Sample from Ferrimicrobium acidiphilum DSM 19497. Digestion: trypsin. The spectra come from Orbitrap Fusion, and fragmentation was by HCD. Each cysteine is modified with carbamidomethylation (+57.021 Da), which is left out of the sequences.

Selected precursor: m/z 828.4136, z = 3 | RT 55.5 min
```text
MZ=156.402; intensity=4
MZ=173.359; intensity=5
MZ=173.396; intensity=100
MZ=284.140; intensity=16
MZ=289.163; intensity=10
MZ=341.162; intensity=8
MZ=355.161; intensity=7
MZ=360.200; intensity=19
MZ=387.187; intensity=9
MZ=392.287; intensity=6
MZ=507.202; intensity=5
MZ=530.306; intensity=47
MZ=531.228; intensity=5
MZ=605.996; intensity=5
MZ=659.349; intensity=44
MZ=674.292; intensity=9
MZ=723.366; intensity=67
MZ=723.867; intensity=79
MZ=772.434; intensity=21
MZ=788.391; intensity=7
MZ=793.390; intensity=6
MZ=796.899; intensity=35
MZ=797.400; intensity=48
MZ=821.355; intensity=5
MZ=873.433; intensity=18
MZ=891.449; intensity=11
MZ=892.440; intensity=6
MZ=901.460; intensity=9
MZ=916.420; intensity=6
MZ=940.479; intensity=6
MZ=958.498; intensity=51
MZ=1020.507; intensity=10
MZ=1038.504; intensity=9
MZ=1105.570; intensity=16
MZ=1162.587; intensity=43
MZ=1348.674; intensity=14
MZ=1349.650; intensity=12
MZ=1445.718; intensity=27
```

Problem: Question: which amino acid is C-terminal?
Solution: Residue: arginine (R).

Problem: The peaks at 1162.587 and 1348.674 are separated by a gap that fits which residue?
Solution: Gap of 186.087 observed, consistent with residue mass 186.079 for tryptophan (W).

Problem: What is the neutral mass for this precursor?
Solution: It comes to 2482.219 Da, via (m/z − 1.00728) × 3.

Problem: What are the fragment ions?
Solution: 289.163 (y2) | 360.200 (y3) | 530.306 (y5) | 659.349 (y6) | 772.434 (y7) | 958.498 (y9) | 1105.570 (y10) | 1162.587 (y11) | 1348.674 (y12) | 1445.718 (y13) | 723.366 (y13++) | 796.899 (y14++) | 387.187 (b4) | 891.449 (b8) | 940.479 (y9-H2O) | 788.391 (y14-NH3++) | 873.433 (b8-H2O) | 1020.507 (b9-H2O) | 284.140 (int PW) | 341.162 (int PWG) | 674.292 (int PWGFGE) | 723.867 (y13++ isotope) | 797.400 (y14++ isotope)

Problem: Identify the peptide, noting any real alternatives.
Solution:
#1 GTIDVEYLFPWGFGELEGIANR (99%)

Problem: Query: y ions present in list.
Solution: y2, y3, y5, y6, y7, y9, y10, y11, y12, y13 and y14.

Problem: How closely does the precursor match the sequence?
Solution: +0.8 ppm, based on a calculated m/z of 828.4129.

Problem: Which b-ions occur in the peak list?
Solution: b4 and b8.